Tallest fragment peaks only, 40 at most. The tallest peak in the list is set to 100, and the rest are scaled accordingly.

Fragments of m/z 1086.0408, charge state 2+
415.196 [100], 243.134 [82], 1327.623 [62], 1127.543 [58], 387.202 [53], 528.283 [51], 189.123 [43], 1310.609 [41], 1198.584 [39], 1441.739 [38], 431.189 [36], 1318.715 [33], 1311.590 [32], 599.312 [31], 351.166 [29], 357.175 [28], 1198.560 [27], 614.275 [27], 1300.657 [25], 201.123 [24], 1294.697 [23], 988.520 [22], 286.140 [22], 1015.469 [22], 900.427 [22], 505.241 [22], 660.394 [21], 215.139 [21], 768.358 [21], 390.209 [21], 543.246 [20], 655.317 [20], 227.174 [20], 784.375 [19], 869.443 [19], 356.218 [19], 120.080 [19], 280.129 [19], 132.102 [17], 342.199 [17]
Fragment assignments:
132.102 y1
189.123 y2
215.139 a2
243.134 b2
286.140 y3-18
342.199 int(LEV)
356.218 int(EIL)
357.175 b3
614.275 b5
784.375 b7
Putative IDs:
* IENQEGIDNIAEILEVSDGL: 0.85
PTMs: none
Monoisotopic mass: 2170.0641 Da
Precursor mass error: +1.3 ppm
Matched intensity: 23%
Bonds covered: 6 of 19
Protein match: Pyruvate kinase (pyk, Q99TG5)
Location: 220-239
Species: Staphylococcus aureus
Neutral mass: 2170.067 Da
Peptide ends: one end was not made by the enzyme
Residues whose order the peaks leave open: I1-E2, Q4-E5, G6-I7, D8-D18

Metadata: The biological material was derived from Staphylococcus aureus. Proteolysis was carried out with trypsin. Acquired on Orbitrap Fusion Lumos.